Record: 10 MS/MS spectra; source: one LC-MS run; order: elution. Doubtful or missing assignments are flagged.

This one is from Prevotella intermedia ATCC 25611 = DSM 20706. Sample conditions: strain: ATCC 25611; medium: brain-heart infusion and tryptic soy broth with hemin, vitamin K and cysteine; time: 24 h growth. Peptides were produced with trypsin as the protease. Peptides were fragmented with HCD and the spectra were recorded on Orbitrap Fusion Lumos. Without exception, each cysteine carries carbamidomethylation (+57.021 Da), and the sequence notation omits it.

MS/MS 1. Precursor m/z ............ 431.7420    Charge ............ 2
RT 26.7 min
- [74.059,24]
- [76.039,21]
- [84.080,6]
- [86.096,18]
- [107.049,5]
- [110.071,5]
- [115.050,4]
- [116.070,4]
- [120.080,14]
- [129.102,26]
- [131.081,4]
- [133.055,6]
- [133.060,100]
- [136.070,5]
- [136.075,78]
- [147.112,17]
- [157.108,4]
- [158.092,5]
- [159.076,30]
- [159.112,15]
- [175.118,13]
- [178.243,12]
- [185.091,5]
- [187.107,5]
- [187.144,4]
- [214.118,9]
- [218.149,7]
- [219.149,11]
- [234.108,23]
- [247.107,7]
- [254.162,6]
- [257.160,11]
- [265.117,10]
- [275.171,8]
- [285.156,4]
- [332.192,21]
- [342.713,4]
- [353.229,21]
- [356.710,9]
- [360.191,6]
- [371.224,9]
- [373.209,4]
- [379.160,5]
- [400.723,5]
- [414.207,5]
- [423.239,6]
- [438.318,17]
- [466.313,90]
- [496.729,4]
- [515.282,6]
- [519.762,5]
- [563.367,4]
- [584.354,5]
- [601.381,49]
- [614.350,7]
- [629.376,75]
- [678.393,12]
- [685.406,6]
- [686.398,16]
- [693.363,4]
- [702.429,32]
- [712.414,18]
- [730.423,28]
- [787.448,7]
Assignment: RPVLYTGG
Estimated probability: 99%
Runners-up: -
Modifications: none
Precursor error: -1.6 ppm
Intensity explained: 67%
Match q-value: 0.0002
Peak identities:
y1	76.039
y2	133.060
y3	234.108
b2	254.162
b3	353.229
b4	466.313
b5	629.376
b6	730.423
b7	787.448
y2-H2O	115.050
y4-H2O	379.160
b6-H2O	712.414
b6-H2O++	356.710
a4	438.318
a5	601.381
a6	702.429
internal-TG-CO	131.081
internal-TG	159.076
internal-YT-H2O	247.107
internal-YT	265.117
imm. T	74.059
imm. L/I	86.096
imm. Y	136.075

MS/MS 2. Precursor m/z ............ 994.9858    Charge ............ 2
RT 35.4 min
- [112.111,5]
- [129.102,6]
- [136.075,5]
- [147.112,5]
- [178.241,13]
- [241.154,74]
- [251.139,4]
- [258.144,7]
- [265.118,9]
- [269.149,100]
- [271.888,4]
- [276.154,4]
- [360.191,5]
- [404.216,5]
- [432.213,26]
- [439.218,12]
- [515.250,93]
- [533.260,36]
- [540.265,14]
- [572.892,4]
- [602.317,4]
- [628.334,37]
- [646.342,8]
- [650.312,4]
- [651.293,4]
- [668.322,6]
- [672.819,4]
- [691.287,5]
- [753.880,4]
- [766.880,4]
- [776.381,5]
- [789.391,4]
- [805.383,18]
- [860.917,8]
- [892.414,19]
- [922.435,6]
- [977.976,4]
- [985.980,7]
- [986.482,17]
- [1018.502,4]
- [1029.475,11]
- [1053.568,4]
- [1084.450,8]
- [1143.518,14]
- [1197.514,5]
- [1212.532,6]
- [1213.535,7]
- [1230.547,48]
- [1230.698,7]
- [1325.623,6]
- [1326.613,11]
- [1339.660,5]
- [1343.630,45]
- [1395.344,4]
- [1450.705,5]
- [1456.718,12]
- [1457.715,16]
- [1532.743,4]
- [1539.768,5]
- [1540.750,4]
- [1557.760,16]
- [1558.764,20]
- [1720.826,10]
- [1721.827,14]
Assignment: [+26.0157]-ELYTIISNHSHQTYEK
Estimated probability: 90%
Runners-up: -
Modifications: an acetaldehyde adduct on the N-terminus
Precursor error: -3.5 ppm
Intensity explained: 77%
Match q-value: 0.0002
Peak identities:
y1	147.112
y2	276.154
y3	439.218
y4	540.265
y5	668.322
y6	805.383
y7	892.414
y8	1029.475
y9	1143.518
y10	1230.547
y11	1343.630
y12	1456.718
y13	1557.760
y14	1720.826
y14++	860.917
b2	269.149
b3	432.213
b4	533.260
b5	646.342
y1-H2O	129.102
y2-H2O	258.144
y5-H2O	650.312
y5-NH3	651.293
y10-H2O	1212.532
y11-H2O	1325.623
y11-NH3	1326.613
y13-NH3	1540.750
b2-H2O	251.139
b5-H2O	628.334
b13-H2O	1532.743
b13-H2O++	766.880
a2	241.154
a3	404.216
prec-H2O++	985.980
prec-NH3++	986.482
internal-YT	265.118
imm. Y	136.075
y10-H2O 13C	1213.535
y12 13C	1457.715
y13 13C	1558.764
y14 13C	1721.827

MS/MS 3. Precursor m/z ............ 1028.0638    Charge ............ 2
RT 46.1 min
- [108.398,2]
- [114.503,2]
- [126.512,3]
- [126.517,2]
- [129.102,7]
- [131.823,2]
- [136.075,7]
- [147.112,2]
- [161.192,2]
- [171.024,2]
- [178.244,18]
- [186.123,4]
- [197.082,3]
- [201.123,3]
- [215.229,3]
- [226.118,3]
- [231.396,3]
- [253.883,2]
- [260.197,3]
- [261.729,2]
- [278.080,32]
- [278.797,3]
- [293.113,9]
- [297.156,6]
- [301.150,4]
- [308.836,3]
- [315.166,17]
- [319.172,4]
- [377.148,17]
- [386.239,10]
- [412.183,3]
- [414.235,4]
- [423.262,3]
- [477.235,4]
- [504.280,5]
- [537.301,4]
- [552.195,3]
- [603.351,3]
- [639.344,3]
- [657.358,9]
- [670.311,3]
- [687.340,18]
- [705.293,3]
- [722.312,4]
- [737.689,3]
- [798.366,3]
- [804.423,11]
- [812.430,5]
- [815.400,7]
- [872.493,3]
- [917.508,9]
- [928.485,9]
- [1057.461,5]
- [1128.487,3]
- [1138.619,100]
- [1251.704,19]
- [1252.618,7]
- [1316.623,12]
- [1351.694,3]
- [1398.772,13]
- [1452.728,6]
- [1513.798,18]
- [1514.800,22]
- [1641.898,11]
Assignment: ISNVKDFLPILQPAAESGR
Estimated probability: 99%
Runners-up: -
Modifications: none
Precursor error: -1.5 ppm
Intensity explained: 60%
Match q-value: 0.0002
Peak identities:
y3	319.172
y7	687.340
y8	815.400
y9	928.485
y11	1138.619
y12	1251.704
y13	1398.772
y14	1513.798
y15	1641.898
b2	201.123
b3	315.166
b4	414.235
b6	657.358
b7	804.423
b8	917.508
y7-NH3	670.311
y8-NH3	798.366
b3-H2O	297.156
b6-H2O	639.344
a4	386.239
internal-QP	226.118
internal-SNV	301.150
internal-KDFL	504.280
y14 13C	1514.800

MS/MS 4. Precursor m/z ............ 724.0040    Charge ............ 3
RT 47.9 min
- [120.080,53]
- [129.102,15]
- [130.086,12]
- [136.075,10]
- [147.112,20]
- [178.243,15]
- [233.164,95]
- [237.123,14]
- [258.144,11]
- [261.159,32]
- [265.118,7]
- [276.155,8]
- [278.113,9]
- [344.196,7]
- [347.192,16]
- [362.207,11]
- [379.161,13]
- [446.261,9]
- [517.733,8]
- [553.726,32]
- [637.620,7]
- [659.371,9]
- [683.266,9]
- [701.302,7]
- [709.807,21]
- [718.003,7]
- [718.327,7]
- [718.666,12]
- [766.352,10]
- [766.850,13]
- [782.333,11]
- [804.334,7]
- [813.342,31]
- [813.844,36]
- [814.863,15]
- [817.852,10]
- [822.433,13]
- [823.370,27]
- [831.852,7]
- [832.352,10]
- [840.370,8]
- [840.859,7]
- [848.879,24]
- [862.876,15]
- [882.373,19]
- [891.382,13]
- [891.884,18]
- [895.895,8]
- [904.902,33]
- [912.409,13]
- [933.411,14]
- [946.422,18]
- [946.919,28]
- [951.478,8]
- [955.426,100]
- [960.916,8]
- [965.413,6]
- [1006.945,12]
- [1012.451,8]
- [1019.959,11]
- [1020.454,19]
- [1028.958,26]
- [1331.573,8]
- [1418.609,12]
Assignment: LFTYNISGGDIEYNVVAEK plus a calcium ion in place of two protons (+37.947 Da), site not determined
Estimated probability: 90%
Runners-up: -
Peak identities:
y1	147.112
y2	276.155
y3	347.192
y4	446.261
y6	659.371
y7	822.433
y8	951.478
y12	1331.573
y13	1418.609
y13++	709.807
y14++	766.352
y15++	823.370
y16++	904.902
y17++	955.426
y18++	1028.958
b2	261.159
b3	362.207
y1-H2O	129.102
y1-NH3	130.086
y2-H2O	258.144
y15-NH3++	814.863
y16-H2O++	895.895
y17-H2O++	946.422
y17-NH3++	946.919
y18-H2O++	1019.959
y18-NH3++	1020.454
b3-H2O	344.196
a2	233.164
prec-H2O+++	718.003
prec-NH3+++	718.327
internal-TY-CO	237.123
internal-TY	265.118
internal-YN	278.113
internal-TYN	379.161
imm. F	120.080
imm. Y	136.075
prec-NH3+++ 13C	718.666
y14++ 13C	766.850

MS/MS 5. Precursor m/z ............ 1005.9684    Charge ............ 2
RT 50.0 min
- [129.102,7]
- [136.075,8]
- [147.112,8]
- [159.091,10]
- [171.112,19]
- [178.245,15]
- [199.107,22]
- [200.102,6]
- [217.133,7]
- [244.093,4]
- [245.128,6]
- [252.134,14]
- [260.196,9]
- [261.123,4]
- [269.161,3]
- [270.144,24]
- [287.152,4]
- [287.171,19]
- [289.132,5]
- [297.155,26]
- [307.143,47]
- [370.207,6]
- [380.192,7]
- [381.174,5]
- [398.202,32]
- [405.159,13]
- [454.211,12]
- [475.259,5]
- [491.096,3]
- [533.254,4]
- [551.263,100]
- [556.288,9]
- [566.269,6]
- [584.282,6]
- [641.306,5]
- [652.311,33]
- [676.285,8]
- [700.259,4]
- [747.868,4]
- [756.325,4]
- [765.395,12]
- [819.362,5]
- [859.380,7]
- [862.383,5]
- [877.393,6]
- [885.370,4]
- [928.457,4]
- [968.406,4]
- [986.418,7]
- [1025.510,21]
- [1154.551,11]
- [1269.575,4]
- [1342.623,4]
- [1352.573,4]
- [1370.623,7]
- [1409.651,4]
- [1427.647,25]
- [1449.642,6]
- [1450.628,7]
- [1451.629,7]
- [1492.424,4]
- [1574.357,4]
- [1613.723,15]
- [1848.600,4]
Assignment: no peptide assigned

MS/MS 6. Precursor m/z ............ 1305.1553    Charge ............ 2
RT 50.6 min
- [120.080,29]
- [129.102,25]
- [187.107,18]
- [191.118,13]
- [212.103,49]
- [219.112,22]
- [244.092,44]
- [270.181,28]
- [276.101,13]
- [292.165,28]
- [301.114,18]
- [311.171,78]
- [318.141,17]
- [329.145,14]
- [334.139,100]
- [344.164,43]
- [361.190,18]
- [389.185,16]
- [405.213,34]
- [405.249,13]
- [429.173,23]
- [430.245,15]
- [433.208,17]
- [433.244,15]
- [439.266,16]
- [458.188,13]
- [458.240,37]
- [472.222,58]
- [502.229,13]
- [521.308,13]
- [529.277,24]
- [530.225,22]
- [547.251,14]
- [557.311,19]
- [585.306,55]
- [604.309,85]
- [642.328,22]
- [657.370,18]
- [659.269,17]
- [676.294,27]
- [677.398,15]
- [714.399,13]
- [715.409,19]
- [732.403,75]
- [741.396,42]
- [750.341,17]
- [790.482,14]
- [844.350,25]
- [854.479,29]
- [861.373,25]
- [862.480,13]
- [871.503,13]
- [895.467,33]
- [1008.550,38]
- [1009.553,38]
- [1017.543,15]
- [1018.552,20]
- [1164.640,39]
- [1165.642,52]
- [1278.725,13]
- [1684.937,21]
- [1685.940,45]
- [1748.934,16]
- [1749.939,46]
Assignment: FADVNEGQPVM[+15.9949]QIGVLYKPNVFAG
Estimated probability: 90%
Runners-up: -
Modifications: oxidation on M11
Precursor error: -1.3 ppm
Intensity explained: 68%
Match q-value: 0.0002
Peak identities:
y6	604.309
y7	732.403
y8	895.467
y9	1008.550
y11	1164.640
y16	1748.934
b2	219.112
b3	334.139
b4	433.208
b5	547.251
b6	676.294
b8	861.373
y16-CH4SO	1684.937
b5-NH3	530.225
b6-NH3	659.269
b8-NH3	844.350
a2	191.118
a4	405.213
internal-IGV	270.181
internal-NEG	301.114
internal-PNV	311.171
internal-DVN	329.145
internal-PVM[+15.9949]	344.164
internal-NVF	361.190
internal-M[+15.9949]QI	389.185
internal-LYK	405.249
internal-NEGQ	429.173
internal-GVLY	433.244
internal-KPNV	439.266
internal-DVNE	458.188
internal-PNVF	458.240
internal-QPVM[+15.9949]	472.222
internal-PNVFA	529.277
internal-PVM[+15.9949]QI	585.306
internal-PVM[+15.9949]QIG	642.328
imm. F	120.080
y9 13C	1009.553
y11 13C	1165.642

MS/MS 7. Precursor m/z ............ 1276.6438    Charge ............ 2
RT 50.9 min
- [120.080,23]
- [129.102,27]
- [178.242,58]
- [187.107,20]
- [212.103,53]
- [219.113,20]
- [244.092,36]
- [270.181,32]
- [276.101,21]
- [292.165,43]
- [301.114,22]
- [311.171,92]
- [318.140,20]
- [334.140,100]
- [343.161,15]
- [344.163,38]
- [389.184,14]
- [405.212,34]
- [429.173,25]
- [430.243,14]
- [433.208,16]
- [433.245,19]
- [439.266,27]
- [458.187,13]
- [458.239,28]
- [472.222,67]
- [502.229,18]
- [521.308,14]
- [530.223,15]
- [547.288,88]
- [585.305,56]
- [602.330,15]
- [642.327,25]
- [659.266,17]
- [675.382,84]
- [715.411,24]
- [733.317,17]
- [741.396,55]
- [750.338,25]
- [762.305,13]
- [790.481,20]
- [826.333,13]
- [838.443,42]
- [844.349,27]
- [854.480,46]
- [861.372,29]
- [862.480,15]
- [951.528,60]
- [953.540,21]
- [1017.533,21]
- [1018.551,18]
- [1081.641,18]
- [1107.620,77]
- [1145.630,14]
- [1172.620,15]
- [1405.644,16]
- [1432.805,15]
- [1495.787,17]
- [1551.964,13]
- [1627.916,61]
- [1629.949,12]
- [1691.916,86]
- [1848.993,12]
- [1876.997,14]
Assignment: FADVNEGQPVM[+15.9949]QIGVLYKPNVFA
Estimated probability: 99%
Runners-up: -
Modifications: oxidation on M11
Precursor error: -2.0 ppm
Intensity explained: 64%
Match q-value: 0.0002
Peak identities:
y5	547.288
y6	675.382
y7	838.443
y8	951.528
y10	1107.620
y13	1495.787
y15	1691.916
y17	1876.997
b2	219.113
b3	334.140
b4	433.208
b7	733.317
b8	861.372
y15-CH4SO	1627.916
b5-NH3	530.223
b6-NH3	659.266
b8-NH3	844.349
a4	405.212
internal-IGV	270.181
internal-NEG	301.114
internal-PNV	311.171
internal-VNE	343.161
internal-PVM[+15.9949]	344.163
internal-M[+15.9949]QI	389.184
internal-NEGQ	429.173
internal-GVLY	433.245
internal-KPNV	439.266
internal-DVNE	458.187
internal-PNVF	458.239
internal-QPVM[+15.9949]	472.222
internal-PVM[+15.9949]QI	585.305
internal-PVM[+15.9949]QIG	642.327
imm. F	120.080

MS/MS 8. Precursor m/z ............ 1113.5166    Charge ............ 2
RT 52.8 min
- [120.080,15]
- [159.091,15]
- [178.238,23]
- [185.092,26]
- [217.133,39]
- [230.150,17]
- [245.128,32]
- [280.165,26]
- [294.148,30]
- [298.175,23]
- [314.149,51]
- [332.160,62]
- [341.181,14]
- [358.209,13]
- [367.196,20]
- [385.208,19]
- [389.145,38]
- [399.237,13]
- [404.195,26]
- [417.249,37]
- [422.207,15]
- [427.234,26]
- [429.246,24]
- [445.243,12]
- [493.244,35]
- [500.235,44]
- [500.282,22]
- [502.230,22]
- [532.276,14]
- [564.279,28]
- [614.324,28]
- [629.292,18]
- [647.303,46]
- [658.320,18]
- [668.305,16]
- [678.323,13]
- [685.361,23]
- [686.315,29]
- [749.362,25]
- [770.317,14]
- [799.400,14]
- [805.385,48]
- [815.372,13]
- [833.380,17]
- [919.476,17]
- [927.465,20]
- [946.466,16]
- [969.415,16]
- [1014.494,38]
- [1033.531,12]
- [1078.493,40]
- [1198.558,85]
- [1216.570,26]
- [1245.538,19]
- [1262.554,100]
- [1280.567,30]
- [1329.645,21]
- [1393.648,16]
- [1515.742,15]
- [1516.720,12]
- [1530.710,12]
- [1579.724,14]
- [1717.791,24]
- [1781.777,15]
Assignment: FPSISDWIW[+15.9949]SNQANAAQM[+15.9949]K
Estimated probability: 90%
Runners-up: -
Modifications: oxidation on W9 and oxidation on M18
Precursor error: -1.1 ppm
Intensity explained: 81%
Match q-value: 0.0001
Peak identities:
y2	294.148
y3	422.207
y4	493.244
y5	564.279
y6	678.323
y7	749.362
y10	1078.493
y11	1280.567
y12	1393.648
y13	1579.724
y15	1781.777
b2	245.128
b3	332.160
b4	445.243
b5	532.276
b6	647.303
b7	833.380
b8	946.466
y2-CH4SO	230.150
y3-CH4SO	358.209
y3-H2O	404.195
y4-CH4SO	429.246
y5-CH4SO	500.282
y6-CH4SO	614.324
y7-CH4SO	685.361
y9-CH4SO	927.465
y10-CH4SO	1014.494
y11-CH4SO	1216.570
y11-H2O	1262.554
y12-CH4SO	1329.645
y15-CH4SO	1717.791
b3-H2O	314.149
b4-H2O	427.234
b6-H2O	629.292
b7-H2O	815.372
b13-H2O	1530.710
a2	217.133
a4	417.249
a7	805.385
internal-PS	185.092
internal-PSI-H2O	280.165
internal-PSI	298.175
internal-PSIS	385.208
internal-SDW	389.145
internal-PSISD	500.235
internal-ISDW	502.230
internal-PSISDW	686.315
imm. F	120.080
imm. W	159.091

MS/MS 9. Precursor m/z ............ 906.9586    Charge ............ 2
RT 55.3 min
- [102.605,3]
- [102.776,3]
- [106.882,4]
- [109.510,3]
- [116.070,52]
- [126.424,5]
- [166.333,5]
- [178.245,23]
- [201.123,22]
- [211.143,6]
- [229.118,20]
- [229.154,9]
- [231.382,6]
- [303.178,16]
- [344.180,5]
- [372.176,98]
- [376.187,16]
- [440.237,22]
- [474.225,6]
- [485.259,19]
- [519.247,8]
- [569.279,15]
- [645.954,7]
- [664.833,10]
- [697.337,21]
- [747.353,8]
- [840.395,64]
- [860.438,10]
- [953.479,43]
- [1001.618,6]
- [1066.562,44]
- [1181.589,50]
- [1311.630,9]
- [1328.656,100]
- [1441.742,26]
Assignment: DLE[+14.0157]IFDLIE[+14.0157]QEHQR
Estimated probability: 90%
Runners-up: -
Modifications: methylation on E3 and methylation on E9
Precursor error: -1.5 ppm
Intensity explained: 82%
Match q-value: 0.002
Peak identities:
y2	303.178
y3	440.237
y4	569.279
y5	697.337
y6	840.395
y7	953.479
y8	1066.562
y9	1181.589
y10	1328.656
y10++	664.833
y11	1441.742
b2	229.118
b3	372.176
b4	485.259
b6	747.353
b7	860.438
y10-NH3	1311.630
a2	201.123
a3	344.180
internal-IFD	376.187
internal-E[+14.0157]IFD	519.247

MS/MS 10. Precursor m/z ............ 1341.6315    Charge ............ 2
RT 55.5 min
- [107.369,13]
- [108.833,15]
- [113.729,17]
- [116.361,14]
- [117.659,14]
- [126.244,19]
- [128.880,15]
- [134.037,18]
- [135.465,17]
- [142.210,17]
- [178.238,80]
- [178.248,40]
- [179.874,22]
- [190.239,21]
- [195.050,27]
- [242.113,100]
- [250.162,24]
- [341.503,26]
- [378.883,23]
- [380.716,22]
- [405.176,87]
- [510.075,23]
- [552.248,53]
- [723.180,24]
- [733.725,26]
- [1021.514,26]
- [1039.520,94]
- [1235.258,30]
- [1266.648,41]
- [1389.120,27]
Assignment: [+26.0157]-SQYFYIDNDMINIPFNYQDKK
Estimated probability: 35%
Runners-up: -
Peak identities:
y8	1039.520
y10	1266.648
b2	242.113
b3	405.176
b4	552.248
y8-H2O	1021.514